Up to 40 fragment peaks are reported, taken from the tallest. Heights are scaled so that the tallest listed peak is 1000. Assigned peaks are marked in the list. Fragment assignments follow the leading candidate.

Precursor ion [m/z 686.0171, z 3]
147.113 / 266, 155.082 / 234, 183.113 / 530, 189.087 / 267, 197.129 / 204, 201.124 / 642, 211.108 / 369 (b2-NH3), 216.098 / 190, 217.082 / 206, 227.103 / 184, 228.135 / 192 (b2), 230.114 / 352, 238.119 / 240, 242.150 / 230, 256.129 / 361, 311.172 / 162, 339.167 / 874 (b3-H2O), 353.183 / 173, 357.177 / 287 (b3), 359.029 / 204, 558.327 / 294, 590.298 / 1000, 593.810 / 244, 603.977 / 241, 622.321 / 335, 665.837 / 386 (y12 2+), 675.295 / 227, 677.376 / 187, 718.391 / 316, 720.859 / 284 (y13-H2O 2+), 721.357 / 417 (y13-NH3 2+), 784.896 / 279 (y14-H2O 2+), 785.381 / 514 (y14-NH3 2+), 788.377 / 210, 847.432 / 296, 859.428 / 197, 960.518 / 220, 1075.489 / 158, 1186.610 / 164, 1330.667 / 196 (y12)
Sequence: VQELQQQ(deam)SAREVGELQGR [0.15]; or VQELQQQSAREVGELQ(deam)GR [0.10]; or something unlisted [0.75]
Same sequence; the site is what is uncertain.

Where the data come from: Protein cleavage by trypsin. Fragmentation was carried out by HCD, with Q Exactive HF as the instrument.